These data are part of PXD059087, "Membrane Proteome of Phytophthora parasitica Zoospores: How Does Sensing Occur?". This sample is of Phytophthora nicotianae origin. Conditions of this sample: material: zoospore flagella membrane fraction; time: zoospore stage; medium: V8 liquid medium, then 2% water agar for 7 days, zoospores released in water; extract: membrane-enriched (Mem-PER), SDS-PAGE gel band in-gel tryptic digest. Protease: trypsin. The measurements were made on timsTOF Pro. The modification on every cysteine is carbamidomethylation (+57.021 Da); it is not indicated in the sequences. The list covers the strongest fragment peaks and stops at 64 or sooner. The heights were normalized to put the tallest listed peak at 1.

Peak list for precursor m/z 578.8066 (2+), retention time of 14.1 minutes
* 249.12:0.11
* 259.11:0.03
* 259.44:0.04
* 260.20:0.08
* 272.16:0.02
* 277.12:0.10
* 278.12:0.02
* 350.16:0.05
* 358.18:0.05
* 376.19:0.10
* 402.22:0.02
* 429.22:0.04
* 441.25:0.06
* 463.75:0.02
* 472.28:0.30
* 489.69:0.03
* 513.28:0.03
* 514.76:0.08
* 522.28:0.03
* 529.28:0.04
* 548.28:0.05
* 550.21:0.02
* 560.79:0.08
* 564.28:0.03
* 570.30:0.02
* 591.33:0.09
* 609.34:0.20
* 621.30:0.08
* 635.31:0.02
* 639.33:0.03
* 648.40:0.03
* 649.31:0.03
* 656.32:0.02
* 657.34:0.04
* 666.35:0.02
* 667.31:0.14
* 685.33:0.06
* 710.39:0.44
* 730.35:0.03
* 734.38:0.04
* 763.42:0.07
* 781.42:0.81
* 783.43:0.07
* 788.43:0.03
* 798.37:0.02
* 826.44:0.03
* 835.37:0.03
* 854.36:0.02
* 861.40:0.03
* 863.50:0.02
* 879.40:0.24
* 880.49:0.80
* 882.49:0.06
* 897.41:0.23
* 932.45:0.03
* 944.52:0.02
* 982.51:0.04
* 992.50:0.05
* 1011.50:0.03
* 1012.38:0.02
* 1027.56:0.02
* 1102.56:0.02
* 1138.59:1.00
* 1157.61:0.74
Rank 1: EFVATHPDLK
Confidence: 99%
Monoisotopic mass: 1155.5924 Da | Explained intensity: 57% | Backbone bonds with an ion: 7 of 9 | Precursor neutral mass: 1155.599 Da
Matched peaks: 249.12 -> a2, 259.11 -> b2-H2O, 260.20 -> y2, 272.16 -> int. VAT, 277.12 -> b2, 358.18 -> b3-H2O, 376.19 -> b3, 429.22 -> b4-H2O, 472.28 -> y4, 548.28 -> b5, 570.30 -> prec-NH3++, 591.33 -> y5-H2O, 609.34 -> y5, 657.34 -> a6, 667.31 -> b6-H2O, 685.33 -> b6, 710.39 -> y6, 763.42 -> y7-H2O, 781.42 -> y7, 879.40 -> b8-H2O, 880.49 -> y8, 897.41 -> b8, 992.50 -> b9-H2O, 1027.56 -> y9